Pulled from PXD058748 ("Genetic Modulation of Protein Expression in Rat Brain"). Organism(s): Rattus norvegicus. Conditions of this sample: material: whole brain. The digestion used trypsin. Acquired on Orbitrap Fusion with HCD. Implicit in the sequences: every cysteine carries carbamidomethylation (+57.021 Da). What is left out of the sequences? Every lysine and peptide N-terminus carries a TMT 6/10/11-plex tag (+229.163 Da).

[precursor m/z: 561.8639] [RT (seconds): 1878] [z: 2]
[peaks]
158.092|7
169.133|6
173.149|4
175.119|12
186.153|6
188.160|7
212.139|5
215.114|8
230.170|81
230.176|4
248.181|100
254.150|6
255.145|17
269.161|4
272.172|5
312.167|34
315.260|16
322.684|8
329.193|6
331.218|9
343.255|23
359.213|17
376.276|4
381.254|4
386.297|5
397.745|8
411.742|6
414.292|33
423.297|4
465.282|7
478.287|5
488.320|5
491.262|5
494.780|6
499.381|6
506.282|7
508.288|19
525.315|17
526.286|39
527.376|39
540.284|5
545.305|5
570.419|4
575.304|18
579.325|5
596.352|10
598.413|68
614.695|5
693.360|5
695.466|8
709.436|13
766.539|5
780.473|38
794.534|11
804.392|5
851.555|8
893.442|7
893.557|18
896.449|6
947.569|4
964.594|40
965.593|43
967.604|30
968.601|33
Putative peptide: LALAPVGPR
Reliability: very strong, 99%
Modified residues: only the fixed ones; Mass error: +0.8 ppm; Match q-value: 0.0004; Protein match: Phosphatidylinositol 4,5-bisphosphate 5-phosphatase A (Inpp5j, Q9JMC1); Protein positions: 57-65
Fragment ions: y1-NH3 at 158.09, y1 at 175.12, cleaved tag at 230.17, PVG internal at 254.15, y2-NH3 at 255.15, y2 at 272.17, y3-NH3 at 312.17, a1 at 315.26, y3 at 329.19, b1 at 343.26, a2 at 386.30, b2 at 414.29, a3 at 499.38, y5-NH3 at 508.29, y5 at 525.32, b3 at 527.38, a4 at 570.42, y6-NH3 at 579.33, y6 at 596.35, b4 at 598.41, b5 at 695.47, y7 at 709.44, a6 at 766.54, y8 at 780.47, b6 at 794.53, b7 at 851.56